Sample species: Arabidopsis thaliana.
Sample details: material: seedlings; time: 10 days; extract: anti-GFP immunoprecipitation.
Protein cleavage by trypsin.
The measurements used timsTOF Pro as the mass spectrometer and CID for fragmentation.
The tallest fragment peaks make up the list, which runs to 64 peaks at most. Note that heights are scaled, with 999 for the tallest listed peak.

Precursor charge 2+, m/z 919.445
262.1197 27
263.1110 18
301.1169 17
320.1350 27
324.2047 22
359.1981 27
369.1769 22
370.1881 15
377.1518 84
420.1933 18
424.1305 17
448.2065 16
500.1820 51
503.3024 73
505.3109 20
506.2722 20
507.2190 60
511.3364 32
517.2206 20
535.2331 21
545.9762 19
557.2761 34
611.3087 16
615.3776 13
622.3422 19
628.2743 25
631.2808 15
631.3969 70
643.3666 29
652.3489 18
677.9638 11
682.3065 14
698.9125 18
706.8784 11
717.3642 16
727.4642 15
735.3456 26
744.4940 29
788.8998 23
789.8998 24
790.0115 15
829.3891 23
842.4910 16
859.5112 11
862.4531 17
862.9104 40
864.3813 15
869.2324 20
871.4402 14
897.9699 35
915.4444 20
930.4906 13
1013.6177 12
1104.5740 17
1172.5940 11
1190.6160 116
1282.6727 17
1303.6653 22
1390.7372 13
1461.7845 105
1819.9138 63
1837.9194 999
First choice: [Carbamidomethyl]-GFDASLSEDDIKNTLR
Reliability: 0.70
Next best: -
Fragment ions:
262.1197	b2
377.1518	b3
503.3024	y4
517.2206	b5-H2O
631.3969	y5
652.3489	y11++
727.4642	y6-NH3
735.3456	b7
744.4940	y6
788.8998	y14++
842.4910	y7-NH3
859.5112	y7
862.4531	y15++
864.3813	b8
1172.5940	y10-H2O
1190.6160	y10
1390.7372	y12
1461.7845	y13
1837.9194	p